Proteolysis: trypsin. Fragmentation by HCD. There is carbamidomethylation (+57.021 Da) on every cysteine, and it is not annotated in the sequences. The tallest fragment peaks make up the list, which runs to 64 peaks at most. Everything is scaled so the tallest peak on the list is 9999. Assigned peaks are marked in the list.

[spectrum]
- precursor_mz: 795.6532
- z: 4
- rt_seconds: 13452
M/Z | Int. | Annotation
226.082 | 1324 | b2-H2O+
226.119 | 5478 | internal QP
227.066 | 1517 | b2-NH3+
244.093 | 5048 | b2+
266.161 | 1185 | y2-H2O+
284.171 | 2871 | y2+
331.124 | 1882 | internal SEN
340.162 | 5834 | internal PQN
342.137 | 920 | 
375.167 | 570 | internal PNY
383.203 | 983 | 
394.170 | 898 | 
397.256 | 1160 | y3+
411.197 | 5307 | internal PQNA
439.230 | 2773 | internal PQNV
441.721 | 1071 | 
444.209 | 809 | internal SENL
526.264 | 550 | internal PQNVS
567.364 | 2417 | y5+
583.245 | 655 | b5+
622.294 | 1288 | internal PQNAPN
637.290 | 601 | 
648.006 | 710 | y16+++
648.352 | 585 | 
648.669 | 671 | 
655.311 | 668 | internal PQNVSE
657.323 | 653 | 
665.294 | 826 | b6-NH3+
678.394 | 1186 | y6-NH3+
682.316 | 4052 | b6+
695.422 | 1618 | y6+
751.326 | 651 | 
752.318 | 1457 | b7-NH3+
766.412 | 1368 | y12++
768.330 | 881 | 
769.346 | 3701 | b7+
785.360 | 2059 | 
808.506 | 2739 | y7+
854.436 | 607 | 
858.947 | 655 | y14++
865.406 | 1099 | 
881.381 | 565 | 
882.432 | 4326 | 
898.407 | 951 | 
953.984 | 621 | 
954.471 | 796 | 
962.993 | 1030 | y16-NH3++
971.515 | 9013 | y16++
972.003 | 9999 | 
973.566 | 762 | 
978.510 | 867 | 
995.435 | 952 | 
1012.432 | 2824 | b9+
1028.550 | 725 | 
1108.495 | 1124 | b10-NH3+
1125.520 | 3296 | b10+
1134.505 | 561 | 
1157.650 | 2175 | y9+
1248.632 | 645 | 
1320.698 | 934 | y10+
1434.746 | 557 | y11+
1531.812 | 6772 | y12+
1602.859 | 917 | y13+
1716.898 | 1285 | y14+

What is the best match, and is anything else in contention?
#1 DQPQNVSENLLPQNAPNYWYLQGLIHK (prob. 0.99)